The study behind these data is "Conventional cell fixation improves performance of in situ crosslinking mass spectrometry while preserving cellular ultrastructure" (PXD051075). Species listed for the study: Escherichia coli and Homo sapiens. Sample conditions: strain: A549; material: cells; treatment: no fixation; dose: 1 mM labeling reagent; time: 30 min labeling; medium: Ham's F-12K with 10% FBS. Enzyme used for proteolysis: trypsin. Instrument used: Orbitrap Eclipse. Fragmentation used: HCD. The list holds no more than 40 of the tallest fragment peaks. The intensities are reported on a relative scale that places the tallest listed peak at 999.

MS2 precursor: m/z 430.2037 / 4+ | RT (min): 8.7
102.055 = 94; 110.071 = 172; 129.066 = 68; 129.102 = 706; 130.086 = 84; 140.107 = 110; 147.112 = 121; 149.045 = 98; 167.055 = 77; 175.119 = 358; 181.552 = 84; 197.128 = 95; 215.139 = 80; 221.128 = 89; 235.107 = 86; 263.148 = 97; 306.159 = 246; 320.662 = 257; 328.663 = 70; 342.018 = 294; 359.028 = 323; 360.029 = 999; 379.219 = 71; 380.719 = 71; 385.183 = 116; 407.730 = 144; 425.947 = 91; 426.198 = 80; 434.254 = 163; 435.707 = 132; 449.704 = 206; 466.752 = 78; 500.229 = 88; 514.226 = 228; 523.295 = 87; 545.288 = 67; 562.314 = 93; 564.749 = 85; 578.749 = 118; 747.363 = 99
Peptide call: RPRDDEEEEQKMR
Estimated confidence: confident, 99%
PTMs: none; Theoretical neutral mass: 1716.7849 Da; Mass error: +0.4 ppm; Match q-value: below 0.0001; Protein match: Beta-catenin-like protein 1 (CTNNBL1, Q8WYA6); Position in protein: 17-29; Taxon: Homo sapiens; Neutral mass: 1716.786 Da; Stretches of unproven order: R1-D4
Peak labels: 102.055: imm. E | 175.119: y1 | 263.148: b4 2+ | 306.159: y2 | 320.662: b5 2+ | 385.183: b6 2+ | 425.947: parent-NH3 4+ | 426.198: parent-NH3 4+ isotope | 434.254: y3 | 449.704: b7 2+ | 514.226: b8 2+ | 545.288: y4-NH3 | 562.314: y4 | 578.749: b9 2+